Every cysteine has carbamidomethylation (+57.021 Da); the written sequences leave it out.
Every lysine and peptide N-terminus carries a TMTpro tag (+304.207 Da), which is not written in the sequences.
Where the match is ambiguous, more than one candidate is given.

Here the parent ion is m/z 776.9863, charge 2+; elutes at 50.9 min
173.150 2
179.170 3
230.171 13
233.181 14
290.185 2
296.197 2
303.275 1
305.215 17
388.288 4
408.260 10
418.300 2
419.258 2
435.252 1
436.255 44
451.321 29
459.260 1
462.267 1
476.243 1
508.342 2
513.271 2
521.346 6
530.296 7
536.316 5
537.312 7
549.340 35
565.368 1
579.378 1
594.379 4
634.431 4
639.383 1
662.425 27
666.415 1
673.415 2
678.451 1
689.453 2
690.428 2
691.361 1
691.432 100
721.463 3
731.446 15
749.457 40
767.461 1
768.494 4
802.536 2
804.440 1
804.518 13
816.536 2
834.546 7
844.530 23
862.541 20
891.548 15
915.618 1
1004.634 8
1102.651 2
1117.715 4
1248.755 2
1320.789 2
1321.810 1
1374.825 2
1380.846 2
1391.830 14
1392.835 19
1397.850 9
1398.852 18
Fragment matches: 451.321 y1 +K, 594.379 y2 +E[Methyl], 691.432 y3 +P, 804.518 y4 +L, 891.548 y5 +S, 1004.634 y6 +L, 1117.715 y7 +L, 436.255 b1 +M, 549.340 b2 +L, 662.425 b3 +L, 749.457 b4 +S, 862.541 b5 +L, 1102.651 b7 +PE[Methyl], 673.415 y3-H2O, 731.446 b4-H2O, 844.530 b5-H2O, 408.260 a1, 521.346 a2, 634.431 a3, 721.463 a4, 834.546 a5, 305.215 intact tag
Candidate peptides:
1. MLLSLPE[Methyl]K - fairly confident
Mods: methylation on E7 | Formula: C59[13C]14H127N11[15N]4O18S | Calculated mass: 1551.9555 Da | Precursor error: +1.6 ppm | Share of listed intensity explained: 72% | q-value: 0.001 | Protein: Cell cycle and apoptosis regulator protein 2 (CCAR2, Q8N163) | Protein positions: 559-566 | Species: Homo sapiens | Measured neutral mass: 1551.958 Da | Residues the ladder does not order: none

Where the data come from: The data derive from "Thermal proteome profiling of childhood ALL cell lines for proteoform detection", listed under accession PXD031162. In terms of species, the sample is from Homo sapiens. Recorded for this sample: material: cells; health: childhood B cell precursor acute lymphoblastic leukemia; extract: soluble protein after heat treatment; fraction: 56. Peptides were generated by digestion with trypsin. Acquisition: HCD on Q Exactive HF.